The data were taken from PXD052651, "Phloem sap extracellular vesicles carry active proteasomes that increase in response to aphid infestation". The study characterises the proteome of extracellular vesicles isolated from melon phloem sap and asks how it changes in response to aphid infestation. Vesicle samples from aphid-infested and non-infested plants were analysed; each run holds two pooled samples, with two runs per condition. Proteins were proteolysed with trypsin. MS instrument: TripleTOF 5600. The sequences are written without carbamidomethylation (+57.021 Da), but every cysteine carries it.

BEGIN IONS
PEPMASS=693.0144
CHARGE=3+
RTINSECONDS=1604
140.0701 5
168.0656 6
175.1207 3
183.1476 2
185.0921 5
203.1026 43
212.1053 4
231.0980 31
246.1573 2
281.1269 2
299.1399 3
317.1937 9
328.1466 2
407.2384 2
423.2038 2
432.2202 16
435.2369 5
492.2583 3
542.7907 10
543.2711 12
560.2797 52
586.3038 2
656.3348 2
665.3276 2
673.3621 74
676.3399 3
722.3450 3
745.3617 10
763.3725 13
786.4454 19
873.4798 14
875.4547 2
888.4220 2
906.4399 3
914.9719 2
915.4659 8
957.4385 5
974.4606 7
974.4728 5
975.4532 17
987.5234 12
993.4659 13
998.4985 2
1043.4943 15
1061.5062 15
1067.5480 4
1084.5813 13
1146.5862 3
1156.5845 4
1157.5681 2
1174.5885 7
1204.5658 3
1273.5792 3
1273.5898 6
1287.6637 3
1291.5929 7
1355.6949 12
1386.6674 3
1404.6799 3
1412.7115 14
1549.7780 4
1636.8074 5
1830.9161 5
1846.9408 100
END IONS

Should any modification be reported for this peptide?
No, none to report.

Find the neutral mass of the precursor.
Applying (m/z − 1.00728) × 3 yields 2076.021 Da.

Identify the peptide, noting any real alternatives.
TEPISHGPSSPNSLLQDAAR 0.99

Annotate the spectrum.
175.12 → y_1
185.09 → int PS
203.10 → a_2
212.11 → int PN
231.10 → b_2
246.16 → y_2
317.19 → y_3
328.15 → b_3
432.22 → y_4
435.24 → int PISH
492.26 → int PISHG
542.79 → y_10²⁺
560.28 → y_5
586.30 → y_11²⁺
656.33 → y_6-NH3
665.33 → b_6
673.36 → y_6
722.35 → b_7
786.45 → y_7
873.48 → y_8
875.45 → y_17²⁺
888.42 → b_9-H2O
906.44 → b_9
914.97 → y_18-H2O²⁺
915.47 → y_18-NH3²⁺
975.45 → b_10-H2O
987.52 → y_9
993.47 → b_10
1067.55 → y_10-NH3
1084.58 → y_10
1204.57 → b_12
1273.58 → b_13-H2O
1291.59 → b_13
1355.69 → y_13
1386.67 → b_14-H2O
1404.68 → b_14
1412.71 → y_14
1549.78 → y_15
1636.81 → y_16
1846.94 → y_18

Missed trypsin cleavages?
The peptide contains none.

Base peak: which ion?
The peak at m/z 1846.9408 belongs to y_18, i.e. the last 18 residues (PISHGPSSPNSLLQDAAR), charge 1+.

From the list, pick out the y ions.
y1, y2, y3, y4, y5, y6, y7, y8, y9, y10, y11, y13, y14, y15, y16, y17 and y18.

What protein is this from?
Ubiquitin carboxyl-terminal hydrolase (E5676_scaffold1017G00590, A0A5A7TC70), residues 243 to 262.